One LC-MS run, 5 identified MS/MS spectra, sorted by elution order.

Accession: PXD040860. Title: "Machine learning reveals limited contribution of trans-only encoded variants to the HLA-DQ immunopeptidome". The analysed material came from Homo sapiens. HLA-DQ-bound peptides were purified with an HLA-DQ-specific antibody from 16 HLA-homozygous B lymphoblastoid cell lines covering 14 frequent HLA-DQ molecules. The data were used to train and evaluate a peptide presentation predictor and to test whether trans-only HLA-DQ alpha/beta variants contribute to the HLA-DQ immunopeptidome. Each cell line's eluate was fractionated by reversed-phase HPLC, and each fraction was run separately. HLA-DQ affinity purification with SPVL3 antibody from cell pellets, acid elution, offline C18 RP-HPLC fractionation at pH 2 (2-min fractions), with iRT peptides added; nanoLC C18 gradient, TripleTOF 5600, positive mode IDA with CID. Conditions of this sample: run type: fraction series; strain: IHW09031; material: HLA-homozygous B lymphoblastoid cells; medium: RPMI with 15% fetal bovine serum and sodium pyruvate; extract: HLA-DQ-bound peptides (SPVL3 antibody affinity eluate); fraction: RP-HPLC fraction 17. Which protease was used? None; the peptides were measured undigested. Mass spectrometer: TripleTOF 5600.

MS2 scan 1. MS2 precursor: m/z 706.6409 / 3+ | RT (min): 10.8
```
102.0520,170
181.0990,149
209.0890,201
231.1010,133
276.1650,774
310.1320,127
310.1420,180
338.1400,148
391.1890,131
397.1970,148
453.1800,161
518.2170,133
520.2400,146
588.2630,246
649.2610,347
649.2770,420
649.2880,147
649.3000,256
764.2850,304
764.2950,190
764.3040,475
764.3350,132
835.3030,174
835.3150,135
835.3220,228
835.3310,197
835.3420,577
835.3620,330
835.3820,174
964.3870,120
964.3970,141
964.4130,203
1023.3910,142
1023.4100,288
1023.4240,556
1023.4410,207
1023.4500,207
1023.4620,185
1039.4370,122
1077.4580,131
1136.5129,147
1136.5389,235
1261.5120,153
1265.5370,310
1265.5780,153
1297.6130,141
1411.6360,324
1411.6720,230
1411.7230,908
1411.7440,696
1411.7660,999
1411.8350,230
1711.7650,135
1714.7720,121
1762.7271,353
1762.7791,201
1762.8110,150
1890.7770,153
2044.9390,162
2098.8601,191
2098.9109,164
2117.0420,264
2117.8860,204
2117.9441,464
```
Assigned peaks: 276.1650 is y2; 391.1890 is y3; 520.2400 is y4; 649.2770 is y5; 764.3040 is y6; 835.3420 is y7; 964.3870 is y8; 1077.4580 is y9; 1762.7791 is y15; 588.2630 is y15(3+); 453.1800 is b4; 209.0890 is b2-H2O; 338.1400 is b3-H2O; 1023.4240 is b9-H2O; 1136.5129 is b10-H2O; 1265.5370 is b11-H2O; 102.0520 is a1; 2117.8860 is precursor
Peptide: EPEPTEDKDLEADEEDTR (firm)
Molecular formula: C85H132N22O41
From protein: Eukaryotic translation initiation factor 2 subunit 2 (EIF2S2, P20042)
Position in protein: 45-62
Precursor neutral mass: 2116.901 Da

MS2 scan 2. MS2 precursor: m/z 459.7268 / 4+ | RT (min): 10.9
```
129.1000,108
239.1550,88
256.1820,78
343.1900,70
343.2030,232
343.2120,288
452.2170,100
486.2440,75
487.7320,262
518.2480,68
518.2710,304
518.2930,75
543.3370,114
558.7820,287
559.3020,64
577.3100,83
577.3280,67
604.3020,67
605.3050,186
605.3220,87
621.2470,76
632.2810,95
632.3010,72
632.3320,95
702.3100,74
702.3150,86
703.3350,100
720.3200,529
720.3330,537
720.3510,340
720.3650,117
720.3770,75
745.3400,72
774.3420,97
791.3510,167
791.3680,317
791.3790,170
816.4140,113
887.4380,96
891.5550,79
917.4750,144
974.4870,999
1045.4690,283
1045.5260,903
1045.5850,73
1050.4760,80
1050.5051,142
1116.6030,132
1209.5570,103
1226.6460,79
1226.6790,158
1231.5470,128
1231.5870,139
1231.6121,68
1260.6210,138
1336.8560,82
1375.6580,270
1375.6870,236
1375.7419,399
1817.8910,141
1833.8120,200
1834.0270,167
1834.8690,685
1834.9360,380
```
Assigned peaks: 343.2120 is y3; 887.4380 is y7; 974.4870 is y8; 1045.5260 is y9; 558.7820 is y10(2+); 1231.5870 is y11; 256.1820 is b2; 518.2710 is b4; 605.3050 is b5; 720.3330 is b6; 791.3680 is b7; 239.1550 is b2-NH3; 702.3150 is b6-H2O; 774.3420 is b7-NH3; 577.3100 is a5
Peptide: VRFDSDAASQRMEPRA (firm)
Molecular formula: C75H122N26O26S
From protein: HLA class I histocompatibility antigen, A alpha chain (HLA-A, P04439)
Position in protein: 58-73
Precursor neutral mass: 1834.878 Da

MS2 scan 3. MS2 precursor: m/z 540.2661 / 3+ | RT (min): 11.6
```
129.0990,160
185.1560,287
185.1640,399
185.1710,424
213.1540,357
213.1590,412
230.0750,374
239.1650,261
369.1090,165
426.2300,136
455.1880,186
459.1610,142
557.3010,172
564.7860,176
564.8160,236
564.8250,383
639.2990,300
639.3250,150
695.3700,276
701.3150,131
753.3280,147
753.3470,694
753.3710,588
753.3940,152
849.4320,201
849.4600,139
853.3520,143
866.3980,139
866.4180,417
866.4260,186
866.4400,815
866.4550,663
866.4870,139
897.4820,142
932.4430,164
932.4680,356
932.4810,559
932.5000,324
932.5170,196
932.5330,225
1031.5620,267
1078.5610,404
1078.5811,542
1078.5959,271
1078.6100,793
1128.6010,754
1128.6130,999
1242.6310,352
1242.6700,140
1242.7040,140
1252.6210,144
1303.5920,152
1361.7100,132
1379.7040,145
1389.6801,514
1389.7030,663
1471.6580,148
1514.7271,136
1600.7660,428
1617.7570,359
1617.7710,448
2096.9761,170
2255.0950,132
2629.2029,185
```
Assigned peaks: 932.4810 is y8; 1031.5620 is y9; 1128.6010 is y10; 564.8160 is y10(2+); 1242.6310 is y11; 1389.7030 is y12; 695.3700 is y12(2+); 230.0750 is b2
Peptide: DNFNPVSEERGKVQ (good)
Molecular formula: C68H107N21O25
From protein: Cation-dependent mannose-6-phosphate receptor (M6PR, P20645)
Position in protein: 152-165
Precursor neutral mass: 1617.776 Da

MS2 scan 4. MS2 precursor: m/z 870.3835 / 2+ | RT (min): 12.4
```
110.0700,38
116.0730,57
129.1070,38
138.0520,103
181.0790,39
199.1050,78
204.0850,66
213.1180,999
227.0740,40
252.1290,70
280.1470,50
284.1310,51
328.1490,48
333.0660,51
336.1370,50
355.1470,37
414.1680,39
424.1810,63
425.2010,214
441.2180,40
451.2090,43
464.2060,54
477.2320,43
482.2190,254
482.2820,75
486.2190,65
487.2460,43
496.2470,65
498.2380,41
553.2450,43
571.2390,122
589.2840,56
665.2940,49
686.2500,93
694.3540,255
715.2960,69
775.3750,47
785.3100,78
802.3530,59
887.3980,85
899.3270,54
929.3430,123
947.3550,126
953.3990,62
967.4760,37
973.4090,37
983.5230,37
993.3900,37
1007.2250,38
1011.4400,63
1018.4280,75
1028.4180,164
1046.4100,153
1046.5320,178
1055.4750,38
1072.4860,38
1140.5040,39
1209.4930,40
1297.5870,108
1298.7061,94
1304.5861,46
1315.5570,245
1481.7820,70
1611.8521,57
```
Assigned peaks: 116.0730 is y1; 213.1180 is y2; 328.1490 is y3; 425.2010 is y4; 496.2470 is y5; 694.3540 is y7; 947.3550 is b8; 1046.4100 is b9; 1315.5570 is b12; 775.3750 is y8-H2O; 227.0740 is b2-H2O; 571.2390 is b5-H2O; 686.2500 is b6-H2O; 929.3430 is b8-H2O; 1028.4180 is b9-H2O; 1297.5870 is b12-H2O; 1018.4280 is a9; 199.1050 is PT internal; 482.2190 is PTAPD internal
Peptide: EDSKEDENVPTAPDPP (good)
Molecular formula: C72H110N18O32
From protein: Tax1-binding protein 1 (TAX1BP1, Q86VP1)
Position in protein: 692-707
Precursor neutral mass: 1738.752 Da

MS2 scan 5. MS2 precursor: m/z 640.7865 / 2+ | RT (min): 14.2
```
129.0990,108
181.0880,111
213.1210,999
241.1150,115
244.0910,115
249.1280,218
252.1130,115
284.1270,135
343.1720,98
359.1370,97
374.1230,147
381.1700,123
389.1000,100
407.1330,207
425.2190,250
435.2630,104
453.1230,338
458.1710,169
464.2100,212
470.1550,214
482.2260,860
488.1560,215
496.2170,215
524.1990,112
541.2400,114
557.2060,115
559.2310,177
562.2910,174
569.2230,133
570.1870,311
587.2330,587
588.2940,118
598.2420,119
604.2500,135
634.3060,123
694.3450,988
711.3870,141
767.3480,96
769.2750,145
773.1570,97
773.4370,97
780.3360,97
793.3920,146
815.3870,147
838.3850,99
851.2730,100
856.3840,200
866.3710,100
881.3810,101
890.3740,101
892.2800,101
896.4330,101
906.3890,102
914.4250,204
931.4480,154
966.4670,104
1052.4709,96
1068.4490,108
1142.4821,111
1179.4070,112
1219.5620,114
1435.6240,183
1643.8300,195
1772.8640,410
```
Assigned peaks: 213.1210 is y2; 425.2190 is y4; 694.3450 is y7; 793.3920 is y8; 374.1230 is b3; 488.1560 is b4; 587.2330 is b5; 856.3840 is b8; 1068.4490 is b10; 470.1550 is b4-H2O; 569.2230 is b5-H2O; 570.1870 is b5-NH3; 767.3480 is b7-H2O; 838.3850 is b8-H2O; 559.2310 is a5; 284.1270 is APD internal; 482.2260 is PTAPD internal
Peptide: EDENVPTAPDPP (good)
Molecular formula: C54H81N13O23
From protein: Tax1-binding protein 1 (TAX1BP1, Q86VP1)
Position in protein: 696-707
Precursor neutral mass: 1279.558 Da